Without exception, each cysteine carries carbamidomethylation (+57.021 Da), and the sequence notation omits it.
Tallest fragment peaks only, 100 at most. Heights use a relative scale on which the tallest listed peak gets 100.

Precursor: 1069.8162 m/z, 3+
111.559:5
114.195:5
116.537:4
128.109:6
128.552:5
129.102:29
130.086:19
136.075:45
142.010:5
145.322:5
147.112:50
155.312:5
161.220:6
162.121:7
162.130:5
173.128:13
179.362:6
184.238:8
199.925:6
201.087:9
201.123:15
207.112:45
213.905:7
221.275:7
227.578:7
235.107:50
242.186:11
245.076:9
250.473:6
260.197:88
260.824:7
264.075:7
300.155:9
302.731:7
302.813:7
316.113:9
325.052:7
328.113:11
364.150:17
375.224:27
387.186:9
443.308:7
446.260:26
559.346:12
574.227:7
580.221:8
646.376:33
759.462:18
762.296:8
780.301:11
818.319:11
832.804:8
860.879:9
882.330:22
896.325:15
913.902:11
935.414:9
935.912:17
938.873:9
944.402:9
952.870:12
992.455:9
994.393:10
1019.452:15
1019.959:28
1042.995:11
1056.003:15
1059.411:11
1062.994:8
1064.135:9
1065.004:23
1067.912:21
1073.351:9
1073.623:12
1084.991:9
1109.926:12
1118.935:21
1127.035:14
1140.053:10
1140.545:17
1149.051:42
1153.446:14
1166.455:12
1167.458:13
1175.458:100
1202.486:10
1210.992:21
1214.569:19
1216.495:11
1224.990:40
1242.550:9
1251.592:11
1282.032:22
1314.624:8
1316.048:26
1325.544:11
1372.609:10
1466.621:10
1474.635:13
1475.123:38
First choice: YAETDEAMPAPYGNNELTETNVISIADLK + a calcium ion in place of two protons (+37.947 Da) (site open) 0.90
What each peak is: {"129.102": "y1-H2O", "130.086": "y1-NH3", "136.075": "immonium Y", "147.112": "y1", "207.112": "a2", "235.107": "b2", "242.186": "y2-H2O", "260.197": "y2", "300.155": "int(IAD)", "316.113": "int(DEA)", "364.150": "b3", "375.224": "y3", "387.186": "int(SIAD)", "446.260": "y4", "559.346": "y5", "580.221": "b5", "646.376": "y6", "759.462": "y7", "762.296": "b7-H2O", "780.301": "b7", "1056.003": "y19-H2O^2", "1064.135": "precursor-NH3^3", "1065.004": "y19^2", "1073.623": "y10", "1140.053": "y21-H2O^2", "1140.545": "y21-NH3^2", "1149.051": "y21^2", "1214.569": "y22^2", "1314.624": "y24^2"}

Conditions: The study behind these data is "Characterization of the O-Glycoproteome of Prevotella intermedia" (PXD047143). Taxon: Prevotella intermedia ATCC 25611 = DSM 20706. Cells lysed and fractionated; SDS-PAGE into 12 gel segments, in-gel trypsin digestion; Dionex UHPLC with Orbitrap Fusion Lumos, FAIMS, HCD/CID/ETD/EThcD. Protein cleavage by trypsin. The experiment used Orbitrap Fusion Lumos as its mass spectrometer.